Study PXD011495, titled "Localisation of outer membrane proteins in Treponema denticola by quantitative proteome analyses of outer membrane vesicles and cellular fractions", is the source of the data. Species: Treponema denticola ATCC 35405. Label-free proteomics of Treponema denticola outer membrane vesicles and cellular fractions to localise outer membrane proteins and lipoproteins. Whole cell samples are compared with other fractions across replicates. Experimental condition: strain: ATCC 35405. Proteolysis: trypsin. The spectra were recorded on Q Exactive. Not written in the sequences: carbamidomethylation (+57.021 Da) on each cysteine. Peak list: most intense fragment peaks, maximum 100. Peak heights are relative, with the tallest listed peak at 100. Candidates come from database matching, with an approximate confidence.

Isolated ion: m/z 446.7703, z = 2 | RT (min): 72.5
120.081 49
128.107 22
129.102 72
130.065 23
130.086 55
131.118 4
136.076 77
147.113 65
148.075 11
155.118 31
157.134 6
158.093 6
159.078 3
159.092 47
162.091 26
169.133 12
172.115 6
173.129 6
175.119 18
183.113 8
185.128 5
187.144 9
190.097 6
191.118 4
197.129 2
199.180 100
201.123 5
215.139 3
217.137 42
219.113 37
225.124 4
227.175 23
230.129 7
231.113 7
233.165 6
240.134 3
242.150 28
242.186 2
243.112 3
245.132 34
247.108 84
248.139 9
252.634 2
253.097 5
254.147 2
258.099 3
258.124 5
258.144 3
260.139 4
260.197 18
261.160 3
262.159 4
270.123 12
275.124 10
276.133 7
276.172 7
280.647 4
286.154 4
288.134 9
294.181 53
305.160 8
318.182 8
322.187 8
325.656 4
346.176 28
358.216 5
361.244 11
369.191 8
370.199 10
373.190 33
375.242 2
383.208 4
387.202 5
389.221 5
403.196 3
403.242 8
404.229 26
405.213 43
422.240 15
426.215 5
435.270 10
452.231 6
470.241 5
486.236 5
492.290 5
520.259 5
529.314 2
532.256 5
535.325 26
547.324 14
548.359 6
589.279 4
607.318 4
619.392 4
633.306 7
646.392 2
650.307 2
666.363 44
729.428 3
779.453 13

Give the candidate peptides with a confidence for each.
LLMLQFK
P(correct): 0.99
Alternatives: n/a

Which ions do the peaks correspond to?
  147.113 y1
  294.181 y2
  422.240 y3
  535.325 y4
  666.363 y5
  779.453 y6
  227.175 b2
  358.216 b3
  129.102 y1-H2O
  130.086 y1-NH3
  276.172 y2-H2O
  404.229 y3-H2O
  405.213 y3-NH3
  199.180 a2
  373.190 internal MLQ
  389.221 internal LQF
  520.259 internal MLQF
  120.081 F immonium
Further peaks fit a co-eluting peptide: HHIFDAALLFR (3+, m/z 447.25): y1 175.119, b2 275.124, y2 322.187, y3 435.270, y4 548.359, y5 619.392, b5 650.307